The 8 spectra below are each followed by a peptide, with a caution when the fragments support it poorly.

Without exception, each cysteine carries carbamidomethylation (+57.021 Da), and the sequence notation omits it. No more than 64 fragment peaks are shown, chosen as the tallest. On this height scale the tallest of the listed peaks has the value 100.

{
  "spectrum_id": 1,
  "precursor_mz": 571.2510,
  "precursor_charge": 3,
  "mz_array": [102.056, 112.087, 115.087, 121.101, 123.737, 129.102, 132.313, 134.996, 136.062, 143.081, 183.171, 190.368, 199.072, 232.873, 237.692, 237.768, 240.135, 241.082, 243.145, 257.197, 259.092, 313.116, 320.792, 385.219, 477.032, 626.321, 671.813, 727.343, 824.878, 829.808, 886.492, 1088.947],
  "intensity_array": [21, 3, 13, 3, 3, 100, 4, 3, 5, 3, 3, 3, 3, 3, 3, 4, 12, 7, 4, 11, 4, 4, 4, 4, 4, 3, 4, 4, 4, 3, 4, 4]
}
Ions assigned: none made
ID: no peptide assigned

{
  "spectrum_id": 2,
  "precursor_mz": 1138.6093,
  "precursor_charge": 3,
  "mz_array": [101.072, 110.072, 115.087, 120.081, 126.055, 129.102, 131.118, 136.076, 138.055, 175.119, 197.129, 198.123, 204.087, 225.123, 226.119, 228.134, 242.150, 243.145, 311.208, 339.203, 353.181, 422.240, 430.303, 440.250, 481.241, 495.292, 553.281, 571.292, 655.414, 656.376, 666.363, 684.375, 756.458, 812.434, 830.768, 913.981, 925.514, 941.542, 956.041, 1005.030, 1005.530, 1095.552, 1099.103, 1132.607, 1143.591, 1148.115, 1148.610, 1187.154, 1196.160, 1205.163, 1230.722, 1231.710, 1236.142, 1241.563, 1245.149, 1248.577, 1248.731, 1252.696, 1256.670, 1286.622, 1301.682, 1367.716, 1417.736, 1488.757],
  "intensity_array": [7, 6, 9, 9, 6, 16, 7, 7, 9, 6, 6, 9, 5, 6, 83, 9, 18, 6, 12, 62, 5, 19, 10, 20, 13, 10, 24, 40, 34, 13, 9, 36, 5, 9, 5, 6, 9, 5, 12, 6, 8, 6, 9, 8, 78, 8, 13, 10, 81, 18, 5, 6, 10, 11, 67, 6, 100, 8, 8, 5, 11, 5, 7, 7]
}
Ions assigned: none made
ID: unidentified

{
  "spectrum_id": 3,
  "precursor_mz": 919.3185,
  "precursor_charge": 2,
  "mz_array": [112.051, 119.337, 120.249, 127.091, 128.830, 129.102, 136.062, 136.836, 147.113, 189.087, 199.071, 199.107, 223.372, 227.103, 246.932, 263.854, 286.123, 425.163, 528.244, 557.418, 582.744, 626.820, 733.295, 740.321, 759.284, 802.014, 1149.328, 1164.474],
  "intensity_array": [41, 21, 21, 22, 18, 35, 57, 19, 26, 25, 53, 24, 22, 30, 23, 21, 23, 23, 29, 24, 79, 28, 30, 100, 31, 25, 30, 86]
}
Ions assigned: none made
ID: none found

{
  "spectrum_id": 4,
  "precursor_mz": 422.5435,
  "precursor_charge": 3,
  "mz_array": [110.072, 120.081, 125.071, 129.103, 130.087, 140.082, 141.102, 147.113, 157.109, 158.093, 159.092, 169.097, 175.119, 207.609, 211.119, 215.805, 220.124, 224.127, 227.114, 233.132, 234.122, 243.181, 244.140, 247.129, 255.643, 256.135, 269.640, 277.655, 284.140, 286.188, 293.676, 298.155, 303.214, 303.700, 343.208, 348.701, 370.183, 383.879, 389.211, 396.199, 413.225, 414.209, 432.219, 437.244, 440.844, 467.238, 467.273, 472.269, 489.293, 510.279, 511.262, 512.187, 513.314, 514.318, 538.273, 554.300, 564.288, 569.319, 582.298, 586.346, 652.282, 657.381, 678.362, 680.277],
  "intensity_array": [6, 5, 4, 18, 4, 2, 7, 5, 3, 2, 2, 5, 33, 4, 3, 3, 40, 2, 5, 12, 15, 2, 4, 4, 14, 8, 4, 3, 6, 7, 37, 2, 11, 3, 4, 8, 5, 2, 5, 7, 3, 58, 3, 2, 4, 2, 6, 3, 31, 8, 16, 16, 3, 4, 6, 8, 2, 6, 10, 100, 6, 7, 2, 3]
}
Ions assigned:
586.35  y4
414.21  b4-H3PO4
293.68  y4++
175.12  y1
489.29  y3
512.19  b4
511.26  b5-H3PO4
303.21  y2
582.30  b6-H3PO4
256.14  b5-H3PO4++
286.19  y2-NH3
657.38  y5
141.10  int. PA-CO
652.28  a6
284.14  int. PW
569.32  y4-NH3
169.10  int. PA
227.11  b2-NH3
207.61  b4-H3PO4++
244.14  b2
680.28  b6
157.11  y1-H2O
472.27  y3-NH3
158.09  y1-NH3
159.09  W immonium
ID: SRTS(ph)PAPWKR
Estimated probability: 80%
Runners-up: SRT(ph)SPAPWKR (15%)
These differ only in where the modification sits.
Taxon: Homo sapiens

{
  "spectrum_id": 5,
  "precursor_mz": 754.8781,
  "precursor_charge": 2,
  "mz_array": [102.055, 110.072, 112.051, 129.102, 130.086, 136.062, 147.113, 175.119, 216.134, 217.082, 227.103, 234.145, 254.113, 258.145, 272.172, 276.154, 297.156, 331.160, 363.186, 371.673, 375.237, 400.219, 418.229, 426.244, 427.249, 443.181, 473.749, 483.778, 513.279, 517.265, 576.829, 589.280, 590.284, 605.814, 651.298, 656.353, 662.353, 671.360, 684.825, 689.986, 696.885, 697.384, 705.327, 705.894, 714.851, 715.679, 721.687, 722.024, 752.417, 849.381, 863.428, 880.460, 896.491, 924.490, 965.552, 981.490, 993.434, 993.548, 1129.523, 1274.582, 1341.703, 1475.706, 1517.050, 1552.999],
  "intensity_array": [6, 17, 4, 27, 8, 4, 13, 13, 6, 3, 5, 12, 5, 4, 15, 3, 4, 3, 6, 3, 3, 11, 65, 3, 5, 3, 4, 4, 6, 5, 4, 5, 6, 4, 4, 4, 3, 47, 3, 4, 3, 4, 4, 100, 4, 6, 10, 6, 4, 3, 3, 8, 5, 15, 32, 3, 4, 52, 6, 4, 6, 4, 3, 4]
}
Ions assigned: none made
ID: no peptide assigned

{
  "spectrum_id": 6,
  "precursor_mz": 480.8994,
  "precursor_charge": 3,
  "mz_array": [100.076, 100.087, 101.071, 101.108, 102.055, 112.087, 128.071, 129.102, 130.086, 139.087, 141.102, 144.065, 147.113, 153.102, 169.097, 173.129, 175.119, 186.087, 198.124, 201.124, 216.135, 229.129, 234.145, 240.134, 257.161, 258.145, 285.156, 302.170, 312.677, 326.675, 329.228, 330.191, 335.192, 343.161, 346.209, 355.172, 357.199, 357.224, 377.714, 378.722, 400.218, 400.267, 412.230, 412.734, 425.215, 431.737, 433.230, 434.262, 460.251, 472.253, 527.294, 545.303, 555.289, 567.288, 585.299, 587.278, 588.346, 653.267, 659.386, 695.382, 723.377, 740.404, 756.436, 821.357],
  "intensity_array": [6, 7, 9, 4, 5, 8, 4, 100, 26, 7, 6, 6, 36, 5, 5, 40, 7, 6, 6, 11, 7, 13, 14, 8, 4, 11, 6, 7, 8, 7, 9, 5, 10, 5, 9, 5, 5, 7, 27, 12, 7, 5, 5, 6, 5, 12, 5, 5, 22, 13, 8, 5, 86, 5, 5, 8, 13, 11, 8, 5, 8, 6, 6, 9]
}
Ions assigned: none made
ID: no peptide assigned

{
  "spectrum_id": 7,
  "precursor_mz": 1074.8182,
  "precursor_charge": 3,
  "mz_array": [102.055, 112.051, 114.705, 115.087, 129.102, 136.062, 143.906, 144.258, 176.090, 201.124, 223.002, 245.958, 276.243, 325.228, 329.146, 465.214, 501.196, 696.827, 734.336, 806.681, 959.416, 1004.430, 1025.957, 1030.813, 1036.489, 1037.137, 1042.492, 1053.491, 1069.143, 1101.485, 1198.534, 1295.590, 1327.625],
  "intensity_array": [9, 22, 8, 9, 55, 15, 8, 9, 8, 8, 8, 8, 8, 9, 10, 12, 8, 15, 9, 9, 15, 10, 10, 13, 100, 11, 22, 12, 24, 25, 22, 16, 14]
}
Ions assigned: none made
ID: unassigned

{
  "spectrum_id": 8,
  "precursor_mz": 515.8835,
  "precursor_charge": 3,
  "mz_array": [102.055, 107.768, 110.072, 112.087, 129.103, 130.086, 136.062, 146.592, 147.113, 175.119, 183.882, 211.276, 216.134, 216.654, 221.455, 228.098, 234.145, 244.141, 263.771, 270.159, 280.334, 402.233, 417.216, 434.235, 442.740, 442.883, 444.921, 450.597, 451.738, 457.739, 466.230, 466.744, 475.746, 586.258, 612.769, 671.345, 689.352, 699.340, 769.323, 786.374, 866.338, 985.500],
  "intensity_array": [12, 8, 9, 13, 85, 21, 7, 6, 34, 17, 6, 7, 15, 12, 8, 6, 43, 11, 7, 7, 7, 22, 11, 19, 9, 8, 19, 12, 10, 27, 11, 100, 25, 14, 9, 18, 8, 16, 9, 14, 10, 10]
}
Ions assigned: none made
ID: no reliable match

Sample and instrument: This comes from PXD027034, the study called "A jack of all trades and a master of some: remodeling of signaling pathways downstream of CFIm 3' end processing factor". The biological source of the sample is Homo sapiens. The spectra were recorded on Q Exactive HF.